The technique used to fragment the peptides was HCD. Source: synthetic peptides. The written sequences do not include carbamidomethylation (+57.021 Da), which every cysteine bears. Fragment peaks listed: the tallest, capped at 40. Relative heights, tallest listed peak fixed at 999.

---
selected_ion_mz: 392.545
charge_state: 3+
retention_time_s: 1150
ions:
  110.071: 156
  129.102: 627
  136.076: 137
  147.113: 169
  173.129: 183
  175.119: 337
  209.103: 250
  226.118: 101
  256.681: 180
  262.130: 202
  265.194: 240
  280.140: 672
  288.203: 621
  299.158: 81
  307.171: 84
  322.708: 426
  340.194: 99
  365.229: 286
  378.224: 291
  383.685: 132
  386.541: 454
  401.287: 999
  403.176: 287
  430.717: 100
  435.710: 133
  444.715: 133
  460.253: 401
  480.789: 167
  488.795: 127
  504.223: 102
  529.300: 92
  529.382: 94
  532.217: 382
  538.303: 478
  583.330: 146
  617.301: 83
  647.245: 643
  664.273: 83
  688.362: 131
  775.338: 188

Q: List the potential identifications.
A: MRDEDKLLR
Confidence: 99%
Other candidates: none

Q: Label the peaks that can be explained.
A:
175.119: y1
288.203: y2
401.287: y3
529.382: y4
265.194: y4++
322.708: y5++
403.176: b3
532.217: b4
647.245: b5
775.338: b6
444.715: b7++
256.681: y4-NH3++
378.224: y6-H2O++
435.710: b7-H2O++
504.223: a4
386.541: p-H2O+++

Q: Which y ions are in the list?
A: y1, y2, y3, y4 and y5.